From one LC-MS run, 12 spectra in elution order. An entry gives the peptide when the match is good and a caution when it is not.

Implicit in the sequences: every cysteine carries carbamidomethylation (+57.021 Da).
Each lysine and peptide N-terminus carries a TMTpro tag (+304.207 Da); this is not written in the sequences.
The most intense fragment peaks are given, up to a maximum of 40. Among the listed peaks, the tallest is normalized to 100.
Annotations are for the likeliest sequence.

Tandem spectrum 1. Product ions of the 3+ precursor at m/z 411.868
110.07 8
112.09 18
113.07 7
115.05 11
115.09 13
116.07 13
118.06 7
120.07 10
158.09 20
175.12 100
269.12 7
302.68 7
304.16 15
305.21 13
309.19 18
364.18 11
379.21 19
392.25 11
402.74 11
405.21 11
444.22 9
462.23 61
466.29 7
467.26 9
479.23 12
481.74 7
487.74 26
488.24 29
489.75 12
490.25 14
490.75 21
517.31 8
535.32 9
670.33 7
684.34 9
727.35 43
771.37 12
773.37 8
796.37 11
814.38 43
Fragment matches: 175.12 (y(1)), 304.16 (y(2)), 405.21 (y(3)), 462.23 (y(4)), 392.25 (b(1)), 158.09 (y(1)-NH3), 444.22 (y(4)-H2O), 379.21 (prec-H3PO4(3+)), 112.09 (immonium R-NH3), 305.21 (cleaved tag)
Proposed sequence: SGS[Phospho]RGTER
Estimated confidence: very likely, 85%
Other contenders: S[Phospho]GSRGTER [long shot, 10%]
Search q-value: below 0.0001 | Neutral mass: 1232.582 Da

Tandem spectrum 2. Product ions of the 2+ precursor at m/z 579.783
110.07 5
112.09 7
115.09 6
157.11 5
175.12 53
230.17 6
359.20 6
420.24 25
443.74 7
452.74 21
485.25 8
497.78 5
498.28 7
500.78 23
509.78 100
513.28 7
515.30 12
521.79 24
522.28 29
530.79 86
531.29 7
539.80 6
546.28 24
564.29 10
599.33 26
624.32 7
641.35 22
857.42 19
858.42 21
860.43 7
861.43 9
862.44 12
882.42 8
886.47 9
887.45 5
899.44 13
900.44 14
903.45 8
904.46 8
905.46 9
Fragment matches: 175.12 (y(1)), 515.30 (y(4)), 420.24 (b(1)), 157.11 (y(1)-H2O), 498.28 (y(4)-NH3), 641.35 (y(6)-H3PO4), 546.28 (b(3)-H3PO4), 886.47 (b(6)-H3PO4), 443.74 (b(6)-H3PO4(2+)), 530.79 (prec-H3PO4(2+)), 112.09 (immonium R-NH3)
Proposed sequence: DGS[Phospho]PSRR
Estimated confidence: near certain, 98%
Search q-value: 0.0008 | Neutral mass: 1157.551 Da

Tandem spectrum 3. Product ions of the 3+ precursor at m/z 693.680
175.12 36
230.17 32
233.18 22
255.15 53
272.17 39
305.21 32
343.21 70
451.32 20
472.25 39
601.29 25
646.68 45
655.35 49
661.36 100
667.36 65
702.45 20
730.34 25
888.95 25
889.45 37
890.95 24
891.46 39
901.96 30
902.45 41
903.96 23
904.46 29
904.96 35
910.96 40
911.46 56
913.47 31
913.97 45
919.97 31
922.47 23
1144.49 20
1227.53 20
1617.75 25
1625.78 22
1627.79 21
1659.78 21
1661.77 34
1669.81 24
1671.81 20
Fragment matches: 175.12 (y(1)), 272.17 (y(2)), 343.21 (y(3)), 472.25 (y(4)), 601.29 (y(5)), 730.34 (y(6)), 255.15 (y(2)-NH3), 305.21 (cleaved tag)
Proposed sequence: KTSQS[Phospho]EEEEAPR
Estimated confidence: likely, 65%
Other contenders: KTS[Phospho]QSEEEEAPR [long shot, 25%]; KT[Phospho]SQSEEEEAPR [long shot, 5%]
Neutral mass: 2078.018 Da

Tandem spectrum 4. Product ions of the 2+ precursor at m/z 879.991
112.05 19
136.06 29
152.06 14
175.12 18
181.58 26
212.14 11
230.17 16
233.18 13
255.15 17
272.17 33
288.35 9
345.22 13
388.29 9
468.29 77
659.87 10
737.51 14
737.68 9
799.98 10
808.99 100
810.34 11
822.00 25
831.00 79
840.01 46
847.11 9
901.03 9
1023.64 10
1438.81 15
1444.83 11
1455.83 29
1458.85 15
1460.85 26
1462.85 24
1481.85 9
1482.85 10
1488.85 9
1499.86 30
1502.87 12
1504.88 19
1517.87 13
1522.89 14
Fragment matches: 175.12 (y(1)), 272.17 (y(2)), 468.29 (y(4)), 737.51 (b(1)), 1023.64 (b(4)), 255.15 (y(2)-NH3), 831.00 (prec-H3PO4(2+))
Proposed sequence: KGTQTS[Phospho]PVPR
Estimated confidence: very likely, 95%
Neutral mass: 1757.967 Da

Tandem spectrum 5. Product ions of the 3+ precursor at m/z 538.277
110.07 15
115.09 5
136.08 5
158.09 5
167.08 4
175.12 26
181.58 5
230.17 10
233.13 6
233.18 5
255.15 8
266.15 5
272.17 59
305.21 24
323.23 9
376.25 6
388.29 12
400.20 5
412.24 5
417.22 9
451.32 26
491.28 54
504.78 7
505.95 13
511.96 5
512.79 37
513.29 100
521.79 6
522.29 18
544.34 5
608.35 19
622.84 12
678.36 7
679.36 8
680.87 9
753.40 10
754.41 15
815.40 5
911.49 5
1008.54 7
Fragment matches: 175.12 (y(1)), 272.17 (y(2)), 376.25 (b(1)), 491.28 (b(2)), 158.09 (y(1)-NH3), 255.15 (y(2)-NH3), 412.24 (y(4)-H3PO4), 608.35 (y(6)-H3PO4), 512.79 (y(9)-H3PO4(2+)), 417.22 (internal PYR), 136.08 (immonium Y), 305.21 (cleaved tag)
Proposed sequence: ADPYRPVAS[Phospho]PR
Estimated confidence: near certain, 99%
Neutral mass: 1611.809 Da

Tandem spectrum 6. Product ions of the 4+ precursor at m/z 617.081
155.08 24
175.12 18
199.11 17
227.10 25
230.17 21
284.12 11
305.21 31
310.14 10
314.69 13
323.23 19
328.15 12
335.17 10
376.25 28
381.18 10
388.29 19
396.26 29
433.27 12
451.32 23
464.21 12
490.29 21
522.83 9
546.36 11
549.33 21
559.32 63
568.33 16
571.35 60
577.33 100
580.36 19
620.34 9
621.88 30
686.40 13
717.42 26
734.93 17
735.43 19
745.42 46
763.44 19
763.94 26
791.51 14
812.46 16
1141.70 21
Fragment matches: 175.12 (y(1)), 791.51 (y(4)), 396.26 (y(4)(2+)), 620.34 (y(8)(2+)), 376.25 (b(1)), 433.27 (b(2)), 490.29 (b(3)), 577.33 (b(4)), 745.42 (b(6)), 522.83 (y(7)-H3PO4(2+)), 1141.70 (y(8)-H3PO4), 571.35 (y(8)-H3PO4(2+)), 621.88 (y(9)-H3PO4(2+)), 686.40 (y(10)-H3PO4(2+)), 734.93 (y(11)-H3PO4(2+)), 763.44 (y(12)-H3PO4(2+)), 559.32 (b(4)-H2O), 549.33 (a(4)), 717.42 (a(6)), 155.08 (internal PG), 199.11 (internal TP), 227.10 (internal PE), 284.12 (internal GPE), 310.14 (internal PET-H2O), 328.15 (internal PET), 381.18 (internal PGPE), 305.21 (cleaved tag), 735.43 (y(11)-H3PO4(2+) M+1), 763.94 (y(12)-H3PO4(2+) M+1)
Proposed sequence: AGGSPAPGPETPAIS[Phospho]PSKR
Estimated confidence: near certain, 99%
Neutral mass: 2464.295 Da

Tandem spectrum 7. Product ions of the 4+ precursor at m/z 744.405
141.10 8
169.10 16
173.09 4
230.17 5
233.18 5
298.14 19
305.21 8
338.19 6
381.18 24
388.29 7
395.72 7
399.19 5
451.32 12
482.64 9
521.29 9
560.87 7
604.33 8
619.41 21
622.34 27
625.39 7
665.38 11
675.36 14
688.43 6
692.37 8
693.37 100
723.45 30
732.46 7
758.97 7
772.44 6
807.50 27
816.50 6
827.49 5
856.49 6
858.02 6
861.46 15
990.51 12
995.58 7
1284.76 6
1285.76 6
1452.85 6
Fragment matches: 451.32 (y(1)), 619.41 (y(3)), 772.44 (y(8)(2+)), 856.49 (y(10)(2+)), 521.29 (b(2)), 622.34 (b(3)), 693.37 (b(4)), 861.46 (b(6)), 990.51 (b(7)), 688.43 (y(4)-H3PO4), 560.87 (y(5)-H3PO4(2+)), 625.39 (y(6)-H3PO4(2+)), 665.38 (y(6)-H2O(2+)), 723.45 (y(8)-H3PO4(2+)), 758.97 (y(9)-H3PO4(2+)), 807.50 (y(10)-H3PO4(2+)), 858.02 (y(11)-H3PO4(2+)), 604.33 (b(3)-H2O), 675.36 (b(4)-H2O), 141.10 (internal AP-CO), 169.10 (internal AP), 173.09 (internal TA), 298.14 (internal PAE), 399.19 (internal ETAP), 305.21 (cleaved tag)
Proposed sequence: SETAPAETATPAPVEKS[Phospho]PAK
Estimated confidence: near certain, 99%
Neutral mass: 2973.591 Da

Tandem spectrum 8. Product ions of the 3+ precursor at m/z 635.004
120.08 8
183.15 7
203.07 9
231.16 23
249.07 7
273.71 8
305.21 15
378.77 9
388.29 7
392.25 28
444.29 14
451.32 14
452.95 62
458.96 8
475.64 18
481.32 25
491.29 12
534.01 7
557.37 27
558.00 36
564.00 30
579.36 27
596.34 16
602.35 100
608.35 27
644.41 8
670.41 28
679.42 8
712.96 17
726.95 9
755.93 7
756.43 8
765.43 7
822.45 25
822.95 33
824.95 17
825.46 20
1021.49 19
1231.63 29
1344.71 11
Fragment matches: 249.07 (y(2)), 231.16 (b(1)(2+)), 644.41 (b(8)(2+)), 1021.49 (y(9)-H3PO4), 1231.63 (y(11)-H3PO4), 1344.71 (y(12)-H3PO4), 557.37 (b(2)-NH3), 579.36 (b(7)-NH3(2+)), 679.42 (b(9)-NH3(2+)), 602.35 (prec-H3PO4(3+)), 120.08 (immonium F), 305.21 (cleaved tag)
Proposed sequence: RLPIFSRLSIS[Phospho]DD
Estimated confidence: likely, 65%
Other contenders: RLPIFSRLS[Phospho]ISDD [long shot, 25%]
Neutral mass: 1901.990 Da

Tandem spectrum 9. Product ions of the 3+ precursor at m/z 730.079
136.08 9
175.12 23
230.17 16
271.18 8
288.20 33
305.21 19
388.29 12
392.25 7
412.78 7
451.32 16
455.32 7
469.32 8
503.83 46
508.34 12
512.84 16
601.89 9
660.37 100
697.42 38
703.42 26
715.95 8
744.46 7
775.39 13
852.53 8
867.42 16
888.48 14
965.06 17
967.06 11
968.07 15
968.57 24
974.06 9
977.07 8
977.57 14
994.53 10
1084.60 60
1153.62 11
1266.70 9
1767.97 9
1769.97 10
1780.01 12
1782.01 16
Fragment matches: 175.12 (y(1)), 288.20 (y(2)), 660.37 (y(6)), 775.39 (y(7)), 888.48 (y(8)), 1084.60 (y(10)), 392.25 (b(1)), 412.78 (b(2)(2+)), 469.32 (b(3)(2+)), 271.18 (y(2)-NH3), 1153.62 (y(11)-H3PO4), 1266.70 (y(12)-H3PO4), 503.83 (b(4)-H3PO4(2+)), 601.89 (b(6)-H3PO4(2+)), 715.95 (b(8)-H3PO4(2+)), 744.46 (b(9)-H3PO4(2+)), 697.42 (prec-H3PO4(3+)), 305.21 (cleaved tag)
Proposed sequence: SKLS[Phospho]PVLDGVSELR
Estimated confidence: near certain, 99%
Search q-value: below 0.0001 | Neutral mass: 2187.215 Da

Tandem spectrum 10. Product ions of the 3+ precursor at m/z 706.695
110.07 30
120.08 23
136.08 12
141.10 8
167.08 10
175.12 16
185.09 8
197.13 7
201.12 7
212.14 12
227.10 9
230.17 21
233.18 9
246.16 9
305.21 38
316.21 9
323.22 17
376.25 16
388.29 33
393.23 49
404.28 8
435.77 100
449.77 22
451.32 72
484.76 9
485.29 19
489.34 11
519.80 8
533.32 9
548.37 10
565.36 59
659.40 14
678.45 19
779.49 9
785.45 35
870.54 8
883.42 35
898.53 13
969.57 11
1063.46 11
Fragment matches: 451.32 (y(1)), 565.36 (y(2)), 678.45 (y(3)), 779.49 (y(4)), 376.25 (b(1)), 489.34 (b(2)), 659.40 (b(4)-H3PO4), 883.42 (b(6)-H3PO4), 305.21 (cleaved tag)
Proposed sequence: AIS[Phospho]TGS[Phospho]LASSTLNK
Estimated confidence: toss-up, 45%
Other contenders: AIST[Phospho]GS[Phospho]LASSTLNK [long shot, 20%]; AIS[Phospho]TGSLAS[Phospho]STLNK [long shot, 10%]; AIS[Phospho]TGSLASS[Phospho]TLNK [long shot, 10%]
Neutral mass: 2117.063 Da

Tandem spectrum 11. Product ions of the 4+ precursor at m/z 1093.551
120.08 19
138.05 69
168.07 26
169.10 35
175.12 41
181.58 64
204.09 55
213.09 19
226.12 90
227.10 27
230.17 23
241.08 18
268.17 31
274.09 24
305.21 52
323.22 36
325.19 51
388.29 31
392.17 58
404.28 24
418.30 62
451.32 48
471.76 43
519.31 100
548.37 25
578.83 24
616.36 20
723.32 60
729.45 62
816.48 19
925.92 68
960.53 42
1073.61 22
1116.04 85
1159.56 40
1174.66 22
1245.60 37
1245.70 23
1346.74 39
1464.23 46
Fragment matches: 175.12 (y(1)), 392.17 (y(3)), 723.32 (y(12)(2+)), 404.28 (b(1)), 519.31 (b(2)), 616.36 (b(3)), 729.45 (b(4)), 816.48 (b(5)), 960.53 (b(7)), 1073.61 (b(8)), 1174.66 (b(9)), 1245.70 (b(10)), 1346.74 (b(11)), 925.92 (y(17)-H3PO4(2+)), 1116.04 (y(21)-H3PO4(2+)), 1159.56 (y(22)-H3PO4(2+)), 1245.60 (y(24)-H3PO4(2+)), 1464.23 (y(28)-H3PO4(2+)), 169.10 (internal PA), 213.09 (internal DP), 226.12 (internal PQ), 268.17 (internal PAV), 325.19 (internal PQV), 120.08 (immonium F), 305.21 (cleaved tag)
Proposed sequence: VDPISSGLTATPQVLATSPAVLPAPAS[Phospho]PPRPFSCPDCGR
Estimated confidence: very likely, 90%
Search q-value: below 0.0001 | Neutral mass: 4370.175 Da

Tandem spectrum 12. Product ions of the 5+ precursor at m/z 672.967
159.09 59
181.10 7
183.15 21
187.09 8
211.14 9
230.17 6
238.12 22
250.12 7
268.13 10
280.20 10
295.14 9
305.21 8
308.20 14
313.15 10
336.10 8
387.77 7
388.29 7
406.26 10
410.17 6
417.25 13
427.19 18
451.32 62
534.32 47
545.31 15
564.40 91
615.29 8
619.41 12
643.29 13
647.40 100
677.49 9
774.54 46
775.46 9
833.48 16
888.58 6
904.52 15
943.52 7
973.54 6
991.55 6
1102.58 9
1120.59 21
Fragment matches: 451.32 (y(1)), 564.40 (y(2)), 677.49 (y(3)), 774.54 (y(4)), 387.77 (y(4)(2+)), 888.58 (y(5)), 406.26 (b(1)), 534.32 (b(2)), 647.40 (b(3)), 833.48 (b(4)), 904.52 (b(5)), 991.55 (b(6)), 1120.59 (b(7)), 973.54 (b(6)-H2O), 1102.58 (b(7)-H2O), 619.41 (a(3)), 183.15 (internal PL-CO), 211.14 (internal PL), 295.14 (internal PSQ-H2O), 308.20 (internal PPL), 313.15 (internal PSQ), 336.10 (internal PGT[Phospho]), 427.19 (internal PSQN), 643.29 (internal PGT[Phospho]PPL), 159.09 (immonium W), 305.21 (cleaved tag)
Proposed sequence: TQLWASEPGT[Phospho]PPLPTSLPSQNPILK
Estimated confidence: toss-up, 60%
Other contenders: TQLWASEPGTPPLPTS[Phospho]LPSQNPILK [long shot, 15%]; TQLWASEPGTPPLPTSLPS[Phospho]QNPILK [long shot, 10%]; TQLWASEPGTPPLPT[Phospho]SLPSQNPILK [long shot, 10%]
Neutral mass: 3359.799 Da

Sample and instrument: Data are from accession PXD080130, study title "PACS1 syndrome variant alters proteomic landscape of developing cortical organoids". Sample origin: Homo sapiens. Conditions of this sample: material: cortical organoids. Proteolytic enzyme: trypsin. Which instrument and fragmentation? Orbitrap Fusion Lumos and HCD.